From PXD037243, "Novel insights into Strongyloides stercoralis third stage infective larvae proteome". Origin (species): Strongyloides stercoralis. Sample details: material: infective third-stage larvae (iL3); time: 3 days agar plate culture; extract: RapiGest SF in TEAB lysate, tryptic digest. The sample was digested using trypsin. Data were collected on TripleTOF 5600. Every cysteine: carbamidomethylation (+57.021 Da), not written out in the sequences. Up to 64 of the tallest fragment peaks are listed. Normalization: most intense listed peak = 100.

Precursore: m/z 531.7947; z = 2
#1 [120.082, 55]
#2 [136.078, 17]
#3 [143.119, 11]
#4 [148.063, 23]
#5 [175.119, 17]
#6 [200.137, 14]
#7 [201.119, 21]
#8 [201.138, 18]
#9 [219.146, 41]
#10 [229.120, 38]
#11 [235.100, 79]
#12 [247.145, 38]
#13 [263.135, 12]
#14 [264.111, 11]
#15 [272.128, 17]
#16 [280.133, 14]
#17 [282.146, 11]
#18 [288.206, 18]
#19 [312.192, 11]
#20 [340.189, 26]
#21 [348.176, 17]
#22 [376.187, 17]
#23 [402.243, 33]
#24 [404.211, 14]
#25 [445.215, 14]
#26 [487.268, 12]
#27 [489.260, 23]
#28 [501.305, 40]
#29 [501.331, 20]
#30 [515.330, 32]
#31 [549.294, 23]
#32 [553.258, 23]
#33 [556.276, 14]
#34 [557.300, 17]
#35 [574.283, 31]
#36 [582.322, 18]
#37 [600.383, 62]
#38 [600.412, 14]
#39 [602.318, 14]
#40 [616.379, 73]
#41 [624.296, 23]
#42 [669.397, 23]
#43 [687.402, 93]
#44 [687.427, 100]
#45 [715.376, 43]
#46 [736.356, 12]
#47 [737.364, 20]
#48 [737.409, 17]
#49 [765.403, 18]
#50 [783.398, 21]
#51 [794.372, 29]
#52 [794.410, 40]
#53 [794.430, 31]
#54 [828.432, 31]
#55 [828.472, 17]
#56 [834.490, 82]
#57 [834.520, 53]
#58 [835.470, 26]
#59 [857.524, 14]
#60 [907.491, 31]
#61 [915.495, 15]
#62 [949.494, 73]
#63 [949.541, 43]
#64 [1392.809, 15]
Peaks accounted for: 175.119 -> y1 +R; 288.206 -> y2 +L; 501.305 -> y4 +NV; 600.383 -> y5 +V; 687.427 -> y6 +S; 834.490 -> y7 +F; 949.494 -> y8 +D; 229.120 -> b2 +LD; 376.187 -> b3 +F; 669.397 -> y6-H2O; 445.215 -> b4-H2O; 120.082 -> F immonium
Leading candidate: LDFSVNVLR
Match confidence: 90%
PTMs: none; Elemental formula: C48H79N13O14; Precursor error: -11.4 ppm; Explained intensity: 29%; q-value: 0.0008; Protein: PH domain-containing protein (A0A0K0EMK2); Position in protein: 111-119; Order not shown by the fragments: N6-V7